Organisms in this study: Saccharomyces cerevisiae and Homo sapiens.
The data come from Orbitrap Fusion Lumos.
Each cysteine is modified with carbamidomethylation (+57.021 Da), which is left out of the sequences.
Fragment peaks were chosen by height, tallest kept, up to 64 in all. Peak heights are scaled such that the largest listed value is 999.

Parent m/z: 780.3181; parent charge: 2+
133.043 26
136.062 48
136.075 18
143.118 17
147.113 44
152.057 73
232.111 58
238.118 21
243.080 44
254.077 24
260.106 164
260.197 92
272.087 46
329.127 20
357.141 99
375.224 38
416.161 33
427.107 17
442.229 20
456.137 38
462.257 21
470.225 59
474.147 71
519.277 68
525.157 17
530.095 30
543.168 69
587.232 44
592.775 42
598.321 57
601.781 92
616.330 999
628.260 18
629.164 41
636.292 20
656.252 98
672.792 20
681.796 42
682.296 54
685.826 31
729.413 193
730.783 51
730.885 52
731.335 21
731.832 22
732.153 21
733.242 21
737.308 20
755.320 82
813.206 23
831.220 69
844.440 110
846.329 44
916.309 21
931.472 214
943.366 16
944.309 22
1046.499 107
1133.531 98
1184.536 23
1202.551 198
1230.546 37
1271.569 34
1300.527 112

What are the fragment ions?
y1: 147.113
y2: 260.197
y3: 375.224
y4: 462.257
y5: 519.277
y6: 616.330
y7: 729.413
y8: 844.440
y9: 931.472
y10: 1046.499
y11: 1133.531
y12: 1300.527
y13++: 730.783
b2: 260.106
b3: 427.107
b5: 629.164
b7: 831.220
b8: 944.309
y6-H2O: 598.321
y12-H3PO4: 1202.551
y12-H3PO4++: 601.781
y13-H3PO4++: 681.796
b3-H3PO4: 329.127
b4-H3PO4: 416.161
b7-H3PO4: 733.242
b7-H2O: 813.206
b8-H3PO4: 846.329
a2: 232.111
a8: 916.309
p-H3PO4++: 731.335
int PGSD: 357.141
int PGSDI: 470.225
int CS(+79.97)SD: 530.095
Imm-C(cam): 133.043
y13-H3PO4++ M+1: 682.296
p-H3PO4++ M+1: 731.832

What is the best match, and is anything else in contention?
VCS(+79.97)SDSDLPGSDIK (near certain)

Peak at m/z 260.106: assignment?
The identity of the m/z 260.106 peak is b2: the first 2 residues (VC), charge 1+.

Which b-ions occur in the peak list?
b2, b3, b5, b7 and b8.

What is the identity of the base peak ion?
m/z 616.330: y6, the last 6 residues (PGSDIK), charge 1+.